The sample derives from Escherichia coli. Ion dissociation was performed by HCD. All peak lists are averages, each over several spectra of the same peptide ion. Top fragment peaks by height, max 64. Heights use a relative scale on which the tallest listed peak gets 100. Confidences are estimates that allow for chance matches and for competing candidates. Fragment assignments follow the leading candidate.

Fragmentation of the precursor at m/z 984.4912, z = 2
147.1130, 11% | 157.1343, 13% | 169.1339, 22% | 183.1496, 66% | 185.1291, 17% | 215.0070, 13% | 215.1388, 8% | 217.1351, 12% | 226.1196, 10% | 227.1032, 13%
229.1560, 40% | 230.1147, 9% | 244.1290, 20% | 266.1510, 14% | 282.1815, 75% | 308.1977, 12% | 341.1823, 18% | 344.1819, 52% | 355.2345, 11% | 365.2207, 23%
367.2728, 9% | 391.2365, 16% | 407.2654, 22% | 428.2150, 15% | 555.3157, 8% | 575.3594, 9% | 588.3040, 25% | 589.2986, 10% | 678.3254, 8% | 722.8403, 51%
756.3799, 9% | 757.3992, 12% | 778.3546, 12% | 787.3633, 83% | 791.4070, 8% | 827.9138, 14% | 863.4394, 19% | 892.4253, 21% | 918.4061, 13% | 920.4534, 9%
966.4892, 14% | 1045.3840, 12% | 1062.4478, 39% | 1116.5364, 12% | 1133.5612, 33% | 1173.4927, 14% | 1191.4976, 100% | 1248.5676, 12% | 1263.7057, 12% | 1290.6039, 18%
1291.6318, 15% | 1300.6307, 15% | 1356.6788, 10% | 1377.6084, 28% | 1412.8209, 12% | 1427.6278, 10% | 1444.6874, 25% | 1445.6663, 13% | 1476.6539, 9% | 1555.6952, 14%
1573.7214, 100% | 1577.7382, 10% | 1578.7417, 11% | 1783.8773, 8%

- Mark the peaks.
  y(1)	147.11
y(3)	391.24
y(8)	1191.50
y(10)	1377.61
y(11)	1476.65
y(12)	1573.72
y(12)++	787.36
y(14)	1783.88
y(14)++	892.43
b(2)	185.13
b(3)	282.18
b(13)	1577.74
y(8)-H2O	1173.49
y(12)-H2O	1555.70
y(12)-H2O++	778.35
a(2)	157.13
int(PLP)	308.20
int(PLPV)	407.27
b(13) 13C	1578.74

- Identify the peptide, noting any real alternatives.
  ALPLPVSVPSHC(gsh)ALMK, probability 99%